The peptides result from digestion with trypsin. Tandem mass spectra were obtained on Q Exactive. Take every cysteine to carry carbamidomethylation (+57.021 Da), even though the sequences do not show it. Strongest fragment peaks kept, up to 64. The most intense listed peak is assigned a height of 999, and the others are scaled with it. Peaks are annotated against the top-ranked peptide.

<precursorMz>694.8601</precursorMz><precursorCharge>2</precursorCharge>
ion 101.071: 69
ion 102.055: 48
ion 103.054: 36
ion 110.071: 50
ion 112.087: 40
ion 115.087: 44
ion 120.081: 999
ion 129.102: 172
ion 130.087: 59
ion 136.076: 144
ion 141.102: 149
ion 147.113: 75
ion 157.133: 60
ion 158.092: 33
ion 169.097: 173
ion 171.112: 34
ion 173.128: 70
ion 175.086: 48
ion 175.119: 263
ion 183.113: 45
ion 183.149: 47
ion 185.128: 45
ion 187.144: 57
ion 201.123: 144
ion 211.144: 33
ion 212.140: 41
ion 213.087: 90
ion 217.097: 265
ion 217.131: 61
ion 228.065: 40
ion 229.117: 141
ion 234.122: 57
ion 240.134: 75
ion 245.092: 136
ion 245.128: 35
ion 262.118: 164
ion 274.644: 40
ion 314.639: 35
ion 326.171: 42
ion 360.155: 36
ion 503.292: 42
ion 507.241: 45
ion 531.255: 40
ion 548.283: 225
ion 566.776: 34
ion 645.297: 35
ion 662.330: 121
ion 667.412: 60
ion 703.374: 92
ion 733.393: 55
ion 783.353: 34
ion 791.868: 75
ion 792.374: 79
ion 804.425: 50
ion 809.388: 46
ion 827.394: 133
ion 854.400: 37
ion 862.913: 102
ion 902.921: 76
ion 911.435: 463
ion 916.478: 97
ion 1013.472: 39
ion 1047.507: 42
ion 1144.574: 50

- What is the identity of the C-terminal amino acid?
  It is arginine (R).

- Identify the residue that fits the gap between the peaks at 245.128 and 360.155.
  The spacing of 115.027 matches aspartate (D), whose residue mass is 115.027.

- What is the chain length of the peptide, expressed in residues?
  12 residues in total.

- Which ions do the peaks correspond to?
  175.119: y1 +R, 503.292: y4 +SLQ, 703.374: y6 +AE, 916.478: y8 +NV, 1144.574: y10 +DL, 245.128: b2 +FP, 360.155: b3 +D, 158.092: y1-NH3, 217.131: a2, 326.171: int(PDL), 101.071: immonium Q, 102.055: immonium E, 112.087: immonium R-NH3, 120.081: immonium F

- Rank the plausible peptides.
  FPDLNVAESLQR
Certainty: firm, 99%

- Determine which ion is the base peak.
  m/z 120.081 is immonium F: the immonium ion of phenylalanine.

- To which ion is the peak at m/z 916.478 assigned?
  The m/z 916.478 peak is y8, meaning the last 8 residues (NVAESLQR), charge 1+.